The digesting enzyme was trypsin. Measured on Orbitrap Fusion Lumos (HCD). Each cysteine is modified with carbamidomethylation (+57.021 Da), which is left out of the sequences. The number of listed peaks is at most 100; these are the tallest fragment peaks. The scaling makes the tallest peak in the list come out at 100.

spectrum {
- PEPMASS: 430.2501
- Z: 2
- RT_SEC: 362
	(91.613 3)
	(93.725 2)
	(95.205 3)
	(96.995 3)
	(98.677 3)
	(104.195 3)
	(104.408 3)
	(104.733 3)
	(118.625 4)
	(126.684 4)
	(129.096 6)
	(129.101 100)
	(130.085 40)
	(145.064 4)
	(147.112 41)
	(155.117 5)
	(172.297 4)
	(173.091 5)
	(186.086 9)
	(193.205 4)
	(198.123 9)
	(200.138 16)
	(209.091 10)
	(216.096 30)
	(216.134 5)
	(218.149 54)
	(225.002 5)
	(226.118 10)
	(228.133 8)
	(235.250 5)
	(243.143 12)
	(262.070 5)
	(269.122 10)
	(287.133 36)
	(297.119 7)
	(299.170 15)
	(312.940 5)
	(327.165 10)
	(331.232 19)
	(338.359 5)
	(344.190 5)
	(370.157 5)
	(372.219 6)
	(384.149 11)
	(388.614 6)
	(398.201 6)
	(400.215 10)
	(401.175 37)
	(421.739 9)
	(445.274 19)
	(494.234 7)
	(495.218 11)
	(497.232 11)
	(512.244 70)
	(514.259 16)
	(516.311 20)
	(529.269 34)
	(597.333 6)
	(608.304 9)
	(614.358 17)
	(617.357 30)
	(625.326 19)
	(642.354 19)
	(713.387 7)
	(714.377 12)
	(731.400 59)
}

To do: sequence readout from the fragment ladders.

Precursor m/z 430.2501, charge 2+, neutral mass 858.486 Da.

y ladder as read from the C-terminus, with water plus a proton (19.018) as the base:
y1 147.112: +128.094 = K
y2 218.149: +71.037 = A
y3 331.232: +113.083 = L/I
y4 445.274: +114.042 = N
y5 516.311: +71.037 = A
y6 617.357: +101.046 = T
y7 731.400: +114.043 = N
What remains between the final y ion and the whole peptide (MH+)? 128.09 = K

b series, read from the N-terminus, starting from a proton (1.007):
b2 243.143: +242.136 = a gap, perhaps E + L/I, or K + N
b3 344.190: +101.047 = T
b5 529.269: +185.079 = a gap, perhaps A + N, or G + Q
b6 642.354: +113.085 = L/I
b7 713.387: +71.033 = A
Delta mass, final b ion to full peptide (MH+ minus water): 128.10 = K

The matched peptide reads KNTANIAK and has a calculated mass of 858.492 Da. The masses do not tell L from I, so that choice is not read from the ladders.

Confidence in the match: 99%
Peak assignments:
129.101,y1-H2O
130.085,y1-NH3
147.112,y1
173.091,TA internal
186.086,AN internal
200.138,y2-H2O
216.096,NT internal
218.149,y2
226.118,b2-NH3
228.133,NI internal
243.143,b2
269.122,NTA-H2O internal
287.133,NTA internal
299.170,ANI internal
327.165,b3-NH3
331.232,y3
344.190,b3
398.201,b4-NH3
400.215,TANI internal
401.175,NTAN internal
421.739,parent-NH3++
445.274,y4
512.244,b5-NH3
516.311,y5
529.269,b5
614.358,a6
617.357,y6
625.326,b6-NH3
642.354,b6
713.387,b7
714.377,y7-NH3
731.400,y7